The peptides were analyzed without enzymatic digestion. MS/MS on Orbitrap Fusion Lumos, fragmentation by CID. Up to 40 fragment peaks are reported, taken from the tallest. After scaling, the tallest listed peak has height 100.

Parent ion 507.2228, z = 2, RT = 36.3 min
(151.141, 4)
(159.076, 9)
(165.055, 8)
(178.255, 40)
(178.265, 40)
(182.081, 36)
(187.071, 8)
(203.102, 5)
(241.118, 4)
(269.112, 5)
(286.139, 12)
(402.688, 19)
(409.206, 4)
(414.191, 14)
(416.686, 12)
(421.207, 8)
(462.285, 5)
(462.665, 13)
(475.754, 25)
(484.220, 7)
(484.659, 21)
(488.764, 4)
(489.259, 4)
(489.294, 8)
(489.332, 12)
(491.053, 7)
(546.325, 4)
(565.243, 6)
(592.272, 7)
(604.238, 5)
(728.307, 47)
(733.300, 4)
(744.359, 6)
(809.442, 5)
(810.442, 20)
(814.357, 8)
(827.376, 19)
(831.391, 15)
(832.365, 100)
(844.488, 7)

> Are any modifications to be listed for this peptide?
Yes. The peptide carries the following: oxidation on M6.

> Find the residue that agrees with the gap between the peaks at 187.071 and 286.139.
Here the gap is 99.068, a match for valine (V) with its residue mass of 99.068.

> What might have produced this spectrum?
* DAVYHM(ox)VY, probability 0.99

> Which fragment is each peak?
a2: 159.076
y1: 182.081
b2: 187.071
b3: 286.139
y6^2: 414.191
b7^2: 416.686
y4: 565.243
y5: 728.307
b6: 733.300
b7-H2O: 814.357
y6: 827.376
b7: 832.365